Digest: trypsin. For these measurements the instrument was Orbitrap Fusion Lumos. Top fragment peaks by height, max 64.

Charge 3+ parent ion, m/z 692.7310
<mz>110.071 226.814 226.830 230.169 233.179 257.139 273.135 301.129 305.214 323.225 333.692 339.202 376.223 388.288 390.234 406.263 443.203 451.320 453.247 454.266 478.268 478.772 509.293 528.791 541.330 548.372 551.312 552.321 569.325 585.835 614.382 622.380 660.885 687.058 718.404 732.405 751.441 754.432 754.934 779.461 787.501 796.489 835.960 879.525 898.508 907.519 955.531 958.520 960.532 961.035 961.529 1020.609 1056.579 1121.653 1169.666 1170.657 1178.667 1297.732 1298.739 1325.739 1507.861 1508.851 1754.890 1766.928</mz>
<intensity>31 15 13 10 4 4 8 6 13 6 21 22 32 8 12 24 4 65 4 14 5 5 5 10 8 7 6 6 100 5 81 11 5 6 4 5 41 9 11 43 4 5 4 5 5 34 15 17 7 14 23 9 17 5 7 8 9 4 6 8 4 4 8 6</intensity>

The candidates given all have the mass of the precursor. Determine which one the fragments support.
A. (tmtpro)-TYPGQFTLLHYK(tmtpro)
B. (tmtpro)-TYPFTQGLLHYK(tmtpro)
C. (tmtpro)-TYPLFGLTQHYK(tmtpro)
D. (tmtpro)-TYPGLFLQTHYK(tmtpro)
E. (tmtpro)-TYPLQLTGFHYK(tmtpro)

Candidate E.

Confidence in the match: very high
Explained peaks: 451.320 (y1 +K(tmtpro)); 614.382 (y2 +Y); 751.441 (y3 +H); 376.223 (y3²⁺); 898.508 (y4 +F); 955.531 (y5 +G); 478.268 (y5²⁺); 1056.579 (y6 +T); 528.791 (y6²⁺); 1169.666 (y7 +L); 1297.732 (y8 +Q); 1507.861 (y10 +PL); 754.432 (y10²⁺); 835.960 (y11²⁺ +Y); 406.263 (b1 +(tmtpro)-T); 569.325 (b2 +Y); 779.461 (b4 +PL); 907.519 (b5 +Q); 1020.609 (b6 +L); 1121.653 (b7 +T); 1178.667 (b8 +G); 1325.739 (b9 +F); 551.312 (b2-H2O); 541.330 (a2); 879.525 (a5); 687.058 (precursor-NH3³⁺); 273.135 (HY-CO internal); 301.129 (HY internal); 339.202 (PLQ internal); 443.203 (TGFH internal); 110.071 (imm H); 305.214 (whole tag); 478.772 (y5²⁺ M+1); 754.934 (y10²⁺ M+1)